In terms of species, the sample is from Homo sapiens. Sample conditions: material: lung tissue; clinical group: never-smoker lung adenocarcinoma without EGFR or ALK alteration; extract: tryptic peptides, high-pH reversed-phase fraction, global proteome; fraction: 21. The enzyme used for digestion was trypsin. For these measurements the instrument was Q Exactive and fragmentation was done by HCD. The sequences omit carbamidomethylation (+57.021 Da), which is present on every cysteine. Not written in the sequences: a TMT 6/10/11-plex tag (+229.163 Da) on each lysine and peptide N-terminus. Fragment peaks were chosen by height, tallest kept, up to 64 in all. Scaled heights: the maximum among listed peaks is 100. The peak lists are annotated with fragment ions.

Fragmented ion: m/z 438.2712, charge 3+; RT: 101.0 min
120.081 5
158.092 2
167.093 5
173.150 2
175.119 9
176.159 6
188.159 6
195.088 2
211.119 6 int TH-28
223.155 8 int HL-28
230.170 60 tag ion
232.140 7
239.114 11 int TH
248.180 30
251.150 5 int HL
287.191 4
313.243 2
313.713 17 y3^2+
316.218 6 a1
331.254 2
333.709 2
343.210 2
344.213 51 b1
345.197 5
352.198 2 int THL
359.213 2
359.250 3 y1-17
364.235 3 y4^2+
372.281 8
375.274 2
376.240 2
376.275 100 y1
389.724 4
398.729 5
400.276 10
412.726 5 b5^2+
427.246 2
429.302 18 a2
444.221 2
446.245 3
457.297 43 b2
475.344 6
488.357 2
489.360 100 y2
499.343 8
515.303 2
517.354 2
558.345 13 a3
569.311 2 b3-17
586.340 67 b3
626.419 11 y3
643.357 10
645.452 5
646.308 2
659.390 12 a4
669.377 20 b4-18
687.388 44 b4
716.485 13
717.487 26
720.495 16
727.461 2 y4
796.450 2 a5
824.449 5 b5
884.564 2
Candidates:
- NIETHLK (high)
Modified residues: only the fixed ones
Calculated mass: 1311.7916 Da
Matched intensity: 73%
Cleavages seen: 6 of 6
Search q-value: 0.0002
Protein match: Nck-associated protein 1-like (NCKAP1L, P55160)
Organism: Homo sapiens
Precursor neutral mass: 1311.792 Da